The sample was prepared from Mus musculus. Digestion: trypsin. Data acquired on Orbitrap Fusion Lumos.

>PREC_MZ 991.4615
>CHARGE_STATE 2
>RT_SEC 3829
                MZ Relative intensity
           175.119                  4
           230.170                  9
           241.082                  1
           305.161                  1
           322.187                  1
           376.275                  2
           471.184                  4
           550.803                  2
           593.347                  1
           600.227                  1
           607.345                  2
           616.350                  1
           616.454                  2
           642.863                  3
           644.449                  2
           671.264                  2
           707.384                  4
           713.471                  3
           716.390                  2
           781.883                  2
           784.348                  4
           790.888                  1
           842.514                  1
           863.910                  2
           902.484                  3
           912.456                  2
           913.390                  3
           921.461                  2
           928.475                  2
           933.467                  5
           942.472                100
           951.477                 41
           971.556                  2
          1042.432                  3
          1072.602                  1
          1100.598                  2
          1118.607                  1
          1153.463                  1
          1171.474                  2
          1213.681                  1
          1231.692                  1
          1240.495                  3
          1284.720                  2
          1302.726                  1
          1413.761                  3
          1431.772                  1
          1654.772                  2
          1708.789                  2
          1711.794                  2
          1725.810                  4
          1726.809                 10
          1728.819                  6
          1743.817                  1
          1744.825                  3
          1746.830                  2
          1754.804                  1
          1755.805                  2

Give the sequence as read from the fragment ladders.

The neutral mass is 1980.908 Da for the 2+ precursor at m/z 991.4615.

y series (read from the C-terminus; start 19.018, water plus a proton):
y1 175.119: +156.101 = R
y2 322.187: +147.068 = F
y3 471.184: +148.997 = C(+45.99)
y4 600.227: +129.043 = E
y5 671.264: +71.037 = A
y6 784.348: +113.084 = L/I
y7 913.390: +129.042 = E
y8 1042.432: +129.042 = E
y9 1171.474: +129.042 = E
The whole peptide (MH+) lies 810.44 above the last y ion, matching a stretch that the mass alone does not identify

Result: <810.44>EEELAEC[Methylthio]FR, incomplete where a mass is shown. I and L are not distinguished.

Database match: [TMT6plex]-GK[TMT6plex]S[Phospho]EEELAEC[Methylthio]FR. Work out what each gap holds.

810.44 = [TMT6plex]-GK[TMT6plex]S[Phospho] (calculated 810.441)
Its calculated mass is 1980.909 Da, and the precursor gives 1980.908.

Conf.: very strong
Fragment annotation:
y(1) 175.119
intact tag 230.170
y(2)-NH3 305.161
y(2) 322.187
y(3) 471.184
b(6)-H3PO4^2 550.803
y(4) 600.227
b(7)-H3PO4^2 607.345
a(2) 616.454
b(8)-H3PO4^2 642.863
b(2) 644.449
y(5) 671.264
b(9)-H3PO4^2 707.384
b(3)-H3PO4 713.471
b(10)-H3PO4^2 781.883
y(6) 784.348
b(4)-H3PO4 842.514
y(7) 913.390
precursor-H3PO4^2 942.472
b(5)-H3PO4 971.556
y(8) 1042.432
b(6)-H3PO4 1100.598
y(9)-H2O 1153.463
y(9) 1171.474
b(7)-H3PO4 1213.681
y(10)-H3PO4 1240.495
b(8)-H3PO4 1284.720
b(9)-H3PO4 1413.761